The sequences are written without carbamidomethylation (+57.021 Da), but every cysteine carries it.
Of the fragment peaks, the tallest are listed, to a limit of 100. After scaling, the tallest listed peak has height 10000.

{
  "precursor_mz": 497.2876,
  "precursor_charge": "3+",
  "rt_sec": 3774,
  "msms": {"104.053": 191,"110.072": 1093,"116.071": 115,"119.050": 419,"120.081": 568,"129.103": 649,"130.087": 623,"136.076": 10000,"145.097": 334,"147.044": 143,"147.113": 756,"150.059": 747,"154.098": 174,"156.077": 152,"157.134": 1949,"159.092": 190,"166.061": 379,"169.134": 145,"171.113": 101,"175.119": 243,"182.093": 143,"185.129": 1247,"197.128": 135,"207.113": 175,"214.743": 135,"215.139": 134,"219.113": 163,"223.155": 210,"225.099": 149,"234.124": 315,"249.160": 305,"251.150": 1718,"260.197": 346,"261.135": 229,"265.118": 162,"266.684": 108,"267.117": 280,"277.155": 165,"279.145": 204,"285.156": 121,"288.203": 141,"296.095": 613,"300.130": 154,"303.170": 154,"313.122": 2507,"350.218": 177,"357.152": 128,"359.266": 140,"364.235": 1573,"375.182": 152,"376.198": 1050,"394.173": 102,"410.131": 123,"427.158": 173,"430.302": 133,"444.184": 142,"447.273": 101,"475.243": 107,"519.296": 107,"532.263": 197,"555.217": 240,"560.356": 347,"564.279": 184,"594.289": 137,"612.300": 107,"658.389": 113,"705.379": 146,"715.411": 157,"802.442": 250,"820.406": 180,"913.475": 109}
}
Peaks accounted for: 110.072 -> immonium H, 129.103 -> y1-H2O, 130.087 -> y1-NH3, 147.113 -> y1, 223.155 -> a2, 251.150 -> b2, 260.197 -> y2, 285.156 -> int. NAV, 300.130 -> int. NNA, 357.152 -> int. GNNA, 359.266 -> y3, 364.235 -> b3, 430.302 -> y4, 447.273 -> int. HLPV, 560.356 -> b5, 658.389 -> y6, 715.411 -> y7, 802.442 -> y8, 913.475 -> y9-NH3
Candidate: IHLPVQSGNNAVLK (confidence 0.99)
Monoisotopic mass: 1488.8413 Da
Cleavages seen: 10 of 13
From protein: tRNA-2-methylthio-N(6)-dimethylallyladenosine synthase (miaB, Q99UI1)
Position in protein: 326-339
Protein's organism: Staphylococcus aureus
Measured neutral mass: 1488.841 Da
Order not shown by the fragments: I1-H2, P4-V5

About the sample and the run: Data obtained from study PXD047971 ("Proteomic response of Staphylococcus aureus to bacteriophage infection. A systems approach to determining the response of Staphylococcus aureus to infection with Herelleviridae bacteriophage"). The sample was obtained from Staphylococcus aureus. Conditions of this sample: strain: SA191REV (sequence type 239); material: cells; medium: LB. The digestion used trypsin. The spectra were recorded on Q Exactive HF.